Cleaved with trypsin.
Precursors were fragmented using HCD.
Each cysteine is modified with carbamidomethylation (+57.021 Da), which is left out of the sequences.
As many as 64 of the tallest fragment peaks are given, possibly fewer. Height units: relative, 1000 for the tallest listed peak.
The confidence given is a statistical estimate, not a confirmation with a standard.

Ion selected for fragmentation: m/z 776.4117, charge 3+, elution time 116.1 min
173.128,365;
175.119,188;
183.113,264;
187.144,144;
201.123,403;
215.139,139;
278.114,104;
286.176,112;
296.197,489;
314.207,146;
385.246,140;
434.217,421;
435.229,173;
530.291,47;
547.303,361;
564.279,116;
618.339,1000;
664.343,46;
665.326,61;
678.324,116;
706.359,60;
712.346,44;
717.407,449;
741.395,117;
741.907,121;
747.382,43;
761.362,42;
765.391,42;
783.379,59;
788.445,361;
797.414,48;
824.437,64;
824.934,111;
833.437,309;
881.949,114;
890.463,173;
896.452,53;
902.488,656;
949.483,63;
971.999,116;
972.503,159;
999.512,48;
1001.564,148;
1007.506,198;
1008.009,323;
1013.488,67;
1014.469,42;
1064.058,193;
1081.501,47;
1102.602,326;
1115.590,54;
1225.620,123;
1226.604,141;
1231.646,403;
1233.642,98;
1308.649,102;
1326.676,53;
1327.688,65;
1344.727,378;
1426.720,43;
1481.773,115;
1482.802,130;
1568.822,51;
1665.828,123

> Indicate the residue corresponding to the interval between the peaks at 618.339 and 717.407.
The distance between the peaks is 99.068, which fits the residue mass of valine (V), 99.068.

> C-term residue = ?
It is arginine (R).

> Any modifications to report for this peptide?
No, there is none to report.

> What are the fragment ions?
- 175.119: y1
- 434.217: y4
- 547.303: y5
- 618.339: y6
- 717.407: y7
- 788.445: y8
- 902.488: y9
- 1001.564: y10
- 1102.602: y11
- 1231.646: y12
- 1344.727: y13
- 1481.773: y14
- 741.395: y14++
- 1568.822: y15
- 833.437: y16++
- 890.463: y17++
- 971.999: y18++
- 1007.506: y19++
- 1064.058: y20++
- 201.123: b2
- 314.207: b3
- 385.246: b4
- 1225.620: b11
- 1326.676: b12
- 1327.688: y13-NH3
- 824.437: y16-H2O++
- 824.934: y16-NH3++
- 183.113: b2-H2O
- 296.197: b3-H2O
- 530.291: b5-H2O
- 1308.649: b12-H2O
- 881.949: b17-H2O++
- 173.128: a2
- 187.144: internal-TL-CO
- 215.139: internal-TL
- 278.114: internal-YN
- 286.176: internal-TLA
- 564.279: internal-PSHLE
- 665.326: internal-PSHLET
- 972.503: y18++ iso1
- 1008.009: y19++ iso1

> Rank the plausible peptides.
VTLAYNPSHLETVNAVALGMAR, almost certain, 99%

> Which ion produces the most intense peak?
The signal at m/z 618.339 corresponds to y6, namely the last 6 residues (ALGMAR), charge 1+.